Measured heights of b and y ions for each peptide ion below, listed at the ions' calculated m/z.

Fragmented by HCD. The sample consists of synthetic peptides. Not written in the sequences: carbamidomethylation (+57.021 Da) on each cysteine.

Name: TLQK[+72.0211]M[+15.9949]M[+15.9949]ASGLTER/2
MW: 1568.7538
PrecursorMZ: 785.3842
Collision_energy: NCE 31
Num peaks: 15
175.119 100 y1
215.139 24 b2
304.162 14 y2
343.198 44 b3
405.209 28 y3
543.314 2 b4
575.315 34 y5
583.283 11 b10²⁺
614.289 34 y10²⁺
662.347 27 y6
690.349 2 b5
733.384 12 y7
880.419 19 y8
1027.455 26 y9
1165.559 6 b10

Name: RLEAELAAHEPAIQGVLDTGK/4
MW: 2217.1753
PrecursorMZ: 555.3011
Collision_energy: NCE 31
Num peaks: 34
147.113 19 y1
204.134 11 y2
270.192 1 b2
300.161 2 b5²⁺
305.182 24 y3
356.703 1 b6²⁺
409.224 7 y8²⁺
420.209 23 y4
479.256 1 y14³⁺
496.270 16 b9²⁺
501.285 1 y10²⁺
533.293 31 y5
560.791 47 b10²⁺
599.315 3 b5
607.323 1 y18³⁺
609.317 22 b11²⁺
644.836 100 b12²⁺
672.357 1 b19³⁺
682.862 2 y13²⁺
689.383 43 y7
691.364 2 b20³⁺
701.378 22 b13²⁺
718.381 1 y14²⁺
765.407 7 b14²⁺
783.436 1 b7
793.918 16 b15²⁺
817.441 1 y8
843.452 3 b16²⁺
854.473 2 b8
930.525 2 y9
991.532 3 b9
1031.544 5 y20²⁺
1098.615 1 y11
1120.575 16 b10

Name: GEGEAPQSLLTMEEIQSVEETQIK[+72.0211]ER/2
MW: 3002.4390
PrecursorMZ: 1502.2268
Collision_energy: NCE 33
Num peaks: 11
175.119 44 y1
504.278 62 y3
846.468 51 y6
975.511 40 y7
1104.553 90 y8
1203.622 32 y9
1290.654 89 y10
1418.712 100 y11
1531.796 50 y12
1789.881 59 y14
1920.922 37 y15

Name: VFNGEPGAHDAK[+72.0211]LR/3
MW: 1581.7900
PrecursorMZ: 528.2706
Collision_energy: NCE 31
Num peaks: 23
175.119 21 y1
247.144 13 b2
288.203 9 y2
361.187 3 b3
406.225 12 y6²⁺
455.214 17 b9²⁺
470.254 5 y8²⁺
488.319 1 y3
518.780 100 y9²⁺
559.356 8 y4
583.302 1 y10²⁺
611.812 6 y11²⁺
644.304 1 b6
668.834 14 y12²⁺
674.383 10 y5
701.325 1 b7
742.368 6 y13²⁺
811.442 11 y6
882.479 9 y7
939.501 5 y8
1036.553 50 y9
1165.596 1 y10
1222.617 1 y11

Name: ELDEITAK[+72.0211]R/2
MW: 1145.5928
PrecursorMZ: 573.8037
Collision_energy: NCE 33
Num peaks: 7
175.119 100 y1
243.134 9 b2
375.235 18 y2
446.272 51 y3
547.320 33 y4
660.404 13 y5
789.446 8 y6

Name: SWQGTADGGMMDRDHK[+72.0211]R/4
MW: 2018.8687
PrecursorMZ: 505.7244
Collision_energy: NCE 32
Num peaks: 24
175.119 100 y1
188.121 5 y2²⁺
256.651 9 y3²⁺
274.119 41 b2
375.235 3 y2
387.515 16 y8³⁺
392.215 20 y5²⁺
406.522 23 y9³⁺
449.728 11 y6²⁺
463.871 5 y11³⁺
512.294 18 y3
515.248 21 y7²⁺
540.240 5 y14³⁺
580.769 20 y8²⁺
609.279 28 y9²⁺
631.283 8 b6
637.790 94 y10²⁺
695.304 81 y11²⁺
697.285 8 b13²⁺
730.822 34 y12²⁺
783.422 10 y5
803.332 3 b8
809.857 10 y14²⁺
898.449 11 y6

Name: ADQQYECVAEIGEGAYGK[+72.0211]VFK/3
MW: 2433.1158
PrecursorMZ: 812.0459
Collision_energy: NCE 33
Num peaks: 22
147.113 33 y1
187.071 21 b2
197.128 5 y3²⁺
294.181 23 y2
297.186 18 y4²⁺
315.130 17 b3
393.250 22 y3
407.229 8 y6²⁺
443.188 15 b4
593.366 9 y4
606.252 19 b5
650.387 56 y5
735.294 16 b6
813.451 56 y6
884.488 25 y7
941.509 81 y8
1070.552 24 y9
1127.573 100 y10
1240.657 20 y11
1364.579 3 b12
1369.700 10 y12
1440.737 7 y13

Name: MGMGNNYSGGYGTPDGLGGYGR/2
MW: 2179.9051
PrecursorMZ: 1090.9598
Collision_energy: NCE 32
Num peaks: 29
175.119 18 y1
189.069 6 b2
232.140 15 y2
320.110 7 b3
377.131 4 b4
395.204 9 y3
452.225 17 y4
491.174 5 b5
509.247 45 y5
605.217 7 b6
622.331 8 y6
679.352 47 y7
768.280 7 b7
794.379 6 y8
855.312 1 b8
891.432 100 y9
912.334 1 b9
969.355 9 b10
992.480 11 y10
1025.440 7 y21²⁺
1132.419 1 b11
1189.440 2 b12
1212.564 12 y12
1269.586 16 y13
1326.607 17 y14
1413.639 35 y15
1576.703 4 y16
1690.746 4 y17
1804.789 1 y18

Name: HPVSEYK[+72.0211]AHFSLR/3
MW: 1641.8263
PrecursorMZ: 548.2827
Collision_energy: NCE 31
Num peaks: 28
175.119 69 y1
235.119 79 b2
288.203 6 y2
330.185 25 y5²⁺
357.166 5 b6²⁺
365.703 12 y6²⁺
375.235 30 y3
421.219 11 b4
457.224 2 b7²⁺
465.761 13 y7²⁺
522.303 76 y4
547.293 21 y8²⁺
550.262 5 b5
561.272 3 b9²⁺
611.814 3 y9²⁺
634.807 1 b10²⁺
655.330 100 y10²⁺
659.362 39 y5
678.323 14 b11²⁺
704.865 14 y11²⁺
730.399 74 y6
753.391 42 y12²⁺
930.516 21 y7
984.479 1 b8
1093.579 34 y8
1222.621 14 y9
1309.654 7 y10
1408.722 3 y11

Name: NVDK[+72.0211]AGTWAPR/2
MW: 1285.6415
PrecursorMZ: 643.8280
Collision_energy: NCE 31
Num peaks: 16
175.119 14 y1
214.119 24 b2
329.146 12 b3
343.209 13 y3
479.759 1 y8²⁺
508.246 1 b9²⁺
529.288 19 y4
537.272 1 y9²⁺
600.299 7 b5
630.336 5 y5
687.357 100 y6
758.394 40 y7
958.510 16 y8
1015.484 1 b9
1073.537 40 y9
1172.606 1 y10

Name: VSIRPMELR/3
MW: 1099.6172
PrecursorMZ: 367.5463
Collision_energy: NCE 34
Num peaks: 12
175.119 74 y1
187.108 4 b2
209.126 3 y3²⁺
288.203 89 y2
323.173 10 y5²⁺
401.224 8 y6²⁺
417.246 7 y3
457.766 21 y7²⁺
501.282 79 y8²⁺
548.286 9 y4
645.339 100 y5
801.440 2 y6

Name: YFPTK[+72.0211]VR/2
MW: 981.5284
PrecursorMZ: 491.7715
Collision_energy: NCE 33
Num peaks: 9
175.119 9 y1
274.187 3 y2
311.139 3 b2
336.706 36 y5²⁺
410.240 1 y6²⁺
474.303 10 y3
575.351 27 y4
672.404 100 y5
819.472 3 y6